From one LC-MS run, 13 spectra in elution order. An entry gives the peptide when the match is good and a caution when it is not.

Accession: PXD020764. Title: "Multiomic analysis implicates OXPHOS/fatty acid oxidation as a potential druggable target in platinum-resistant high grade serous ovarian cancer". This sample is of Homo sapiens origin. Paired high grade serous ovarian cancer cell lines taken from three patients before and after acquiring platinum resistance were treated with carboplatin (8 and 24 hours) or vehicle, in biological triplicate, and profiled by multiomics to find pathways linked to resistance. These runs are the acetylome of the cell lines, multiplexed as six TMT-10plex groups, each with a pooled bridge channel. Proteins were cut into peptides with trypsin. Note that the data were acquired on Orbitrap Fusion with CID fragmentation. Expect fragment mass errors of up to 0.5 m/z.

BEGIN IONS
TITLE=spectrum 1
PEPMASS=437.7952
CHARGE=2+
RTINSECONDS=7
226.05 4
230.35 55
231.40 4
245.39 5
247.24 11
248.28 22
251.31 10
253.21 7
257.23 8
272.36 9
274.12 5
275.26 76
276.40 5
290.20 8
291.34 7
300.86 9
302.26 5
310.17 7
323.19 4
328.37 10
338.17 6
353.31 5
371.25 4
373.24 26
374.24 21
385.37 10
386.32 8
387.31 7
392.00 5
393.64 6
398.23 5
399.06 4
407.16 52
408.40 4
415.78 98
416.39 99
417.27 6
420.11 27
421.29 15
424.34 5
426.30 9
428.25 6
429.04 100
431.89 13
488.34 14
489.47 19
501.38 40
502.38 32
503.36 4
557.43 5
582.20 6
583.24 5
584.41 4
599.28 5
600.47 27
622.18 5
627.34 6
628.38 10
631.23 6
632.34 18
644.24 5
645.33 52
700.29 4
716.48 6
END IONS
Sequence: no reliable match

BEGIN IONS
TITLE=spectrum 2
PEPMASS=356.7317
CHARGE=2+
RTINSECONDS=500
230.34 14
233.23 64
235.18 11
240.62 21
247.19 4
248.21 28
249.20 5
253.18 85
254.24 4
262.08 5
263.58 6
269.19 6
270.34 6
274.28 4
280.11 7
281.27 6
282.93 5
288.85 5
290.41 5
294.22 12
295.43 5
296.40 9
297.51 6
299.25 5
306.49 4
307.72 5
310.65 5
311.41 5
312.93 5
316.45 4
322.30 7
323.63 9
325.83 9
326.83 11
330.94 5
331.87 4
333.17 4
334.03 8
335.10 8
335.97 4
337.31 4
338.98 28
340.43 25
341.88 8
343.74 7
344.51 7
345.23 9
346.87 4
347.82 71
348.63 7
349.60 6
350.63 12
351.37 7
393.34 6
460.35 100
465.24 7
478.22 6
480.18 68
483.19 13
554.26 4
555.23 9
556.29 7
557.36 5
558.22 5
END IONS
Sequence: unknown

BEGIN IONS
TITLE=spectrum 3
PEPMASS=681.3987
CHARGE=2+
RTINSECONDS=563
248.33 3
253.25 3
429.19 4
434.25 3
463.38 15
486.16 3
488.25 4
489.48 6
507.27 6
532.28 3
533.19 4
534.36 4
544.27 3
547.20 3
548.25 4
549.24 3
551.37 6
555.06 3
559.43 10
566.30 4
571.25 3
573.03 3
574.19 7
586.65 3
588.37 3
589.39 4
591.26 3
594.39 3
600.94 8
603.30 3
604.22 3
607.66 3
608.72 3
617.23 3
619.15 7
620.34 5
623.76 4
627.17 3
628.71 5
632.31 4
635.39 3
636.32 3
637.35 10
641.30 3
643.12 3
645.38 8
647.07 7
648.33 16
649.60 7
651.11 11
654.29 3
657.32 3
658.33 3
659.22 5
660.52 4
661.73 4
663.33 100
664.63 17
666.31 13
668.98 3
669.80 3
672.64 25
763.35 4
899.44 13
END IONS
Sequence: unidentified

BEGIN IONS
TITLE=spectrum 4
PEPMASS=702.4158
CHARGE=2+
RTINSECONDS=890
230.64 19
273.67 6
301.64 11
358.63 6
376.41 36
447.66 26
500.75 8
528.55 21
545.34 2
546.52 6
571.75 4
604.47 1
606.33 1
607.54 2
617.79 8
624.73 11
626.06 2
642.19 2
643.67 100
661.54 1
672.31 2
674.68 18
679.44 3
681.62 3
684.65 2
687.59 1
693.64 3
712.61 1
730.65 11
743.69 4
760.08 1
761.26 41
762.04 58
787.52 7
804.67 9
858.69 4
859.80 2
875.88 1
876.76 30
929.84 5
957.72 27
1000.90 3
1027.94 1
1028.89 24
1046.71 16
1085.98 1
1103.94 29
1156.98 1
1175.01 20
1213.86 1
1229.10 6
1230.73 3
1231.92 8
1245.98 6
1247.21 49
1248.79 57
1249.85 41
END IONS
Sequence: [+229.1629]-AEDELAK[+42.0106]K[+229.1629] (30%)
Fragment annotation:
| m/z | ion |
|---|---|
| 273.67 | a(1) |
| 301.64 | b(1) |
| 358.63 | y(1)-H2O |
| 376.41 | y(1) |
| 528.55 | y(2)-H2O or b(3)-NH3 |
| 546.52 | y(2) |
| 617.79 | y(3) |
| 674.68 | b(4) |
| 693.64 | prec-H2O^2+ |
| 730.65 | y(4) |
| 787.52 | b(5) |
| 858.69 | b(6) |
| 957.72 | y(6)-NH3 |
| 1000.90 | a(7) |
| 1028.89 | b(7) |
| 1103.94 | y(7) |

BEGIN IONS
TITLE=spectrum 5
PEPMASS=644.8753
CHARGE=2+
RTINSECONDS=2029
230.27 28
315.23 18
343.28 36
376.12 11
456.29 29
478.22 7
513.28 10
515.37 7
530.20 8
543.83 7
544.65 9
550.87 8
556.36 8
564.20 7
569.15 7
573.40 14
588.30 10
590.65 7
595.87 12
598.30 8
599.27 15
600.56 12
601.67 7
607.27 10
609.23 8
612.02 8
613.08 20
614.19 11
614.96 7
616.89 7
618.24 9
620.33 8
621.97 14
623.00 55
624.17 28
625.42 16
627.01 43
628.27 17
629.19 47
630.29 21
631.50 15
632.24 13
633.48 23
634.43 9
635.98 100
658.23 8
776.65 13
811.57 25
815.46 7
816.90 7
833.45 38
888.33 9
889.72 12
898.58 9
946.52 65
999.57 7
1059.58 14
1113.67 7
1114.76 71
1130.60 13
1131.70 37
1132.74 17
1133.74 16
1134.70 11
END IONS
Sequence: [+229.1629]-ILGQK[+42.0106]STDR (90%)
Backbone bonds with an ion: 7 of 8
Residues whose order the peaks leave open: Q4-K5
Fragment annotation:
| m/z | ion |
|---|---|
| 315.23 | a(1) |
| 343.28 | b(1) |
| 456.29 | b(2) |
| 478.22 | y(4) |
| 513.28 | b(3) |
| 635.98 | prec-H2O^2+ |
| 811.57 | b(5) |
| 815.46 | y(7)-H2O |
| 833.45 | y(7) |
| 898.58 | b(6) |
| 946.52 | y(8) |
| 999.57 | b(7) |
| 1114.76 | b(8) |

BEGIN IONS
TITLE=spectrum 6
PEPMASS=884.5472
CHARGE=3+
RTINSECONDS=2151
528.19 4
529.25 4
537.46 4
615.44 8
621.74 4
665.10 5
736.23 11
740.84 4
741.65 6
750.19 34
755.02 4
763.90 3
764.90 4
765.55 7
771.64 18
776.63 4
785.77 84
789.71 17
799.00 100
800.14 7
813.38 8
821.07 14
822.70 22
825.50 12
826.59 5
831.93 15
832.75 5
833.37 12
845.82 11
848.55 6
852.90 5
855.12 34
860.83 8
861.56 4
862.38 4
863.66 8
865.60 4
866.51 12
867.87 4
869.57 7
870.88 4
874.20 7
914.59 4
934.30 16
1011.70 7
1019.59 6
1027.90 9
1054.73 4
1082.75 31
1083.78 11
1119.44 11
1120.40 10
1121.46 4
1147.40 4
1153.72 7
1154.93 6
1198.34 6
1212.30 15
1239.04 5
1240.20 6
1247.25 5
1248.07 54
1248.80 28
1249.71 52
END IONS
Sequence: unassigned

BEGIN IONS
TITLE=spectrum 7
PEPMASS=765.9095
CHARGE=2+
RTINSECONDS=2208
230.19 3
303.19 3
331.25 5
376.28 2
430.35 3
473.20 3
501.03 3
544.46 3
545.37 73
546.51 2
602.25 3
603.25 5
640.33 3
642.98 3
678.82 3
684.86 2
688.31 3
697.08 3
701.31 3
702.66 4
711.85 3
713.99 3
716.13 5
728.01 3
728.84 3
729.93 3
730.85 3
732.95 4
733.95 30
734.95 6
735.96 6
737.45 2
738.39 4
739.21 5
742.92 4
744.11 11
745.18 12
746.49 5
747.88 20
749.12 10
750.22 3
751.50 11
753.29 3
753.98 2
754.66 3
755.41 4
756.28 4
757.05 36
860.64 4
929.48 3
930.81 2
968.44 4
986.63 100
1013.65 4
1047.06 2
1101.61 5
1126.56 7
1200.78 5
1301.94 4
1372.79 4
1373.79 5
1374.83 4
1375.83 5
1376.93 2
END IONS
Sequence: not identified

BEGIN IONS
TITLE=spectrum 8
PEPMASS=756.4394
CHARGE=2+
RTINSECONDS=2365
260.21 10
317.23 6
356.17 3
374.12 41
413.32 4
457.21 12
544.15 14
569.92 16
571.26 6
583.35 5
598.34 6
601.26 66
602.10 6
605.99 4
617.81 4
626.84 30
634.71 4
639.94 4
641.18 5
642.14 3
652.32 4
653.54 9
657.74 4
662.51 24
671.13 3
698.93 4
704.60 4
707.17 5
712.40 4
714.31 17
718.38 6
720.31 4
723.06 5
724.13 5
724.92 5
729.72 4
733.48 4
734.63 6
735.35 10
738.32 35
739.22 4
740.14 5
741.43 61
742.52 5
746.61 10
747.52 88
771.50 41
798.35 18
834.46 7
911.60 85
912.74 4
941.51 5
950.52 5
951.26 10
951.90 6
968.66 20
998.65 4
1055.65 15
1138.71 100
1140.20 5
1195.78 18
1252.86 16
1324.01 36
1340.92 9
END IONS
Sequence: no peptide assigned

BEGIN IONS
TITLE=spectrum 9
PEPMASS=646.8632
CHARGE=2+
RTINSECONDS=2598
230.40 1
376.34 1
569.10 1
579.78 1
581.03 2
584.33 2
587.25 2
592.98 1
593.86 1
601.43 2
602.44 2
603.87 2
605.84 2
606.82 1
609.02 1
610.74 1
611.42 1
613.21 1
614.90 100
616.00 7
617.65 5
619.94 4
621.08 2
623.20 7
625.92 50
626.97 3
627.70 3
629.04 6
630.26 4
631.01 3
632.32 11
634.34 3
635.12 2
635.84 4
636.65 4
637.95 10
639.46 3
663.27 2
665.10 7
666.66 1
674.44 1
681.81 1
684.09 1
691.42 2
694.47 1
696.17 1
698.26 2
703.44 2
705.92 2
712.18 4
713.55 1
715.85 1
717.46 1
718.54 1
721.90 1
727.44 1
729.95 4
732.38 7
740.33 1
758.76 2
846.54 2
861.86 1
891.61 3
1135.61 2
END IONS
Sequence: unknown

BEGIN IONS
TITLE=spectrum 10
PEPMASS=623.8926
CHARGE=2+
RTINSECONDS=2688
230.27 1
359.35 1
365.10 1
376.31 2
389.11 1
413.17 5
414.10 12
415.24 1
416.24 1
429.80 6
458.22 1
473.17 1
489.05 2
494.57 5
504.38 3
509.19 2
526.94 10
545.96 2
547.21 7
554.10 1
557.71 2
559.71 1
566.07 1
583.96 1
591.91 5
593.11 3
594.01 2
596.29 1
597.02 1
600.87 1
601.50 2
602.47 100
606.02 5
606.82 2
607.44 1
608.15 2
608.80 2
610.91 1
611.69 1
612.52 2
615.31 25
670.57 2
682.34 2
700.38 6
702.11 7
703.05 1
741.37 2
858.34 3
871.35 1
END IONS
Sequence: unknown

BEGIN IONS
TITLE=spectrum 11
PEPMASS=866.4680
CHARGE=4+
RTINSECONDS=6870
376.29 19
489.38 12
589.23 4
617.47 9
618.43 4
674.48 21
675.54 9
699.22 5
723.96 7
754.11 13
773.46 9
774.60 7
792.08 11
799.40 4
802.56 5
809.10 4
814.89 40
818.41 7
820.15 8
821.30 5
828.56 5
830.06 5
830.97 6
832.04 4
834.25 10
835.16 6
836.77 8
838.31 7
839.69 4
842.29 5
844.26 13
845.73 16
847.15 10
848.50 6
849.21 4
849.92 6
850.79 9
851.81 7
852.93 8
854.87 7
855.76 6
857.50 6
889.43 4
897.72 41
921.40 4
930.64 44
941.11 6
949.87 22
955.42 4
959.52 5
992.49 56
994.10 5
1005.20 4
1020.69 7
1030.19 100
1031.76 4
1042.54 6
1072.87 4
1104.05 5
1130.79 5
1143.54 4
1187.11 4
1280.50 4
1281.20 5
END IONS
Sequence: no reliable match

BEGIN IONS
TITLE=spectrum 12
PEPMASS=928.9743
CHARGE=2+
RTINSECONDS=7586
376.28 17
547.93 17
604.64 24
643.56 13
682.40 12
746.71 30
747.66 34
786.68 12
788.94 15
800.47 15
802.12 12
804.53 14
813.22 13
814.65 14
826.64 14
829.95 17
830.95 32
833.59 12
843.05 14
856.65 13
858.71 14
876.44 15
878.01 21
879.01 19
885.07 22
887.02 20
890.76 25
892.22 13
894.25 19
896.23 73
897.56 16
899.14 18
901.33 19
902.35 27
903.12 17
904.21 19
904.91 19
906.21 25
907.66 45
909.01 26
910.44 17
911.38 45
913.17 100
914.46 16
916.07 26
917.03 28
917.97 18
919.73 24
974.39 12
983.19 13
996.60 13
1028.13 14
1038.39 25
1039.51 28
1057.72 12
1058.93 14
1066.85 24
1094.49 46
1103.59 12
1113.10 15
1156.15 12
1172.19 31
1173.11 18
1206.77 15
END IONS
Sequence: unknown

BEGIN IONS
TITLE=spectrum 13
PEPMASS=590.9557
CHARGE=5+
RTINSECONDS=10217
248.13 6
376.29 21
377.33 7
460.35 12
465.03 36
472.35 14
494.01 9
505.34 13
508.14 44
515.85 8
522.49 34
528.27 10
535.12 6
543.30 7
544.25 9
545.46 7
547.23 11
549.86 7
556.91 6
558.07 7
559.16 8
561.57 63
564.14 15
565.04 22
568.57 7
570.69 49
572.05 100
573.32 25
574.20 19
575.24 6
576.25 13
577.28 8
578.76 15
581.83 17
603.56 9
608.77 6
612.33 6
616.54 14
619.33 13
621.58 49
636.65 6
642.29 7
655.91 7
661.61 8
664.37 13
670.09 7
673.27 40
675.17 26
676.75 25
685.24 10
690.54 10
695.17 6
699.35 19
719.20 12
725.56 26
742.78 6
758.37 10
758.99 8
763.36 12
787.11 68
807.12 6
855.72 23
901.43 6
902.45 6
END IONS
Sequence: no peptide assigned